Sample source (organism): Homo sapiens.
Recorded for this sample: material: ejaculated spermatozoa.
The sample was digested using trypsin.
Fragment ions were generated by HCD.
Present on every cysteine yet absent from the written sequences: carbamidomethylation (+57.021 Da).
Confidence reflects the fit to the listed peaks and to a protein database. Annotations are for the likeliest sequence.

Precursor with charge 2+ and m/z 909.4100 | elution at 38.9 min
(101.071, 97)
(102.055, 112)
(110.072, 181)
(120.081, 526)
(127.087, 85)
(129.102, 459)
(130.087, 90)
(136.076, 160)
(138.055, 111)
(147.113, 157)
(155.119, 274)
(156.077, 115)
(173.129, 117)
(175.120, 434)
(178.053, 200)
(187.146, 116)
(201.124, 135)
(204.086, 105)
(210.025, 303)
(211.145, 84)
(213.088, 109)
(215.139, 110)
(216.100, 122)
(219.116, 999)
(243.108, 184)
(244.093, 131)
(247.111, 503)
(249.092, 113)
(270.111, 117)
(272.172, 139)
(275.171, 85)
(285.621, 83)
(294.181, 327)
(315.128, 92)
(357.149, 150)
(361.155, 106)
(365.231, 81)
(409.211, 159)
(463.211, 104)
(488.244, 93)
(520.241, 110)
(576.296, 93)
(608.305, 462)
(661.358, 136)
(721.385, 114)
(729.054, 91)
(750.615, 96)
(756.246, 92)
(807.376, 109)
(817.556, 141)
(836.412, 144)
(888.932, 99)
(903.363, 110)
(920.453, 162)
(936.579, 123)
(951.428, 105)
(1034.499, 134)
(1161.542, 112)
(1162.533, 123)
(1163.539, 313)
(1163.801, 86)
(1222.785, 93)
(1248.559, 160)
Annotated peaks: 101.07: imm. Q, 120.08: imm. F, 129.10: y1-H2O, 130.09: y1-NH3, 136.08: imm. Y, 147.11: y1, 219.12: a2, 247.11: b2, 294.18: y2, 315.13: internal AQD, 357.15: internal NQN, 361.16: b3, 409.21: y3, 520.24: y4-NH3, 608.31: y5, 721.39: y6, 836.41: y7, 951.43: y8
Proposed sequence: M(ox)VNQNTYDDIAQDFK [probable, 90%]
Monoisotopic mass: 1816.7938 Da | Bond coverage: 9 of 14